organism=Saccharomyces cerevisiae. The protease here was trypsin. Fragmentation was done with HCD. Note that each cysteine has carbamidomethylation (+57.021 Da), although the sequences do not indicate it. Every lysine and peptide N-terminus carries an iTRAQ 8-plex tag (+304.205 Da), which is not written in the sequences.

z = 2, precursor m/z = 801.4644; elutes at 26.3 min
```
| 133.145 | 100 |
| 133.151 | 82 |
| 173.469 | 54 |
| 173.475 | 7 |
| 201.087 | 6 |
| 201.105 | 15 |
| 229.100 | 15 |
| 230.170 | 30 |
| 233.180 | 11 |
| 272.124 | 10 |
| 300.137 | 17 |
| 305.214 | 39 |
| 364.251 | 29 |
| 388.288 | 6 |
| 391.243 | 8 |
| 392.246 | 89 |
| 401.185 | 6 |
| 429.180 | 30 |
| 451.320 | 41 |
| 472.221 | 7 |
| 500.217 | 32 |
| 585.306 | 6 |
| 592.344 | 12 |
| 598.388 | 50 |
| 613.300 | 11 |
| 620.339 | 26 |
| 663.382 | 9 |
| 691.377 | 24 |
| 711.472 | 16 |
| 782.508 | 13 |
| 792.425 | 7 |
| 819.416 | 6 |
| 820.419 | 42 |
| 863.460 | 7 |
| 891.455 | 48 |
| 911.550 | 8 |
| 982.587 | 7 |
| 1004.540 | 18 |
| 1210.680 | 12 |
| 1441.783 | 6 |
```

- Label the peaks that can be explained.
  y1 +K 451.320 | y2 +F 598.388 | y3 +I 711.472 | y4 +A 782.508 | y5 +E 911.550 | y6 +A 982.587 | y8 +PM 1210.680 | b1 +S 392.246 | b3 +PM 620.339 | b4 +A 691.377 | b5 +E 820.419 | b6 +A 891.455 | b7 +I 1004.540 | a1 364.251 | a3 592.344 | a4 663.382 | a5 792.425 | a6 863.460 | int(AE) 201.087 | int(PM-CO) 201.105 | int(PM) 229.100 | int(AEA) 272.124 | int(PMA) 300.137 | int(PMAE) 429.180 | int(PMAEA) 500.217 | int(PMAEAI) 613.300 | tag ion 305.214

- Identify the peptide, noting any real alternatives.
  SPMAEAIFK
Est. probability: 99%

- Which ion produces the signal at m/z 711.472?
  The peak at m/z 711.472 is y3: the last 3 residues (IFK), charge 1+.

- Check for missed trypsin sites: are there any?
  No, none.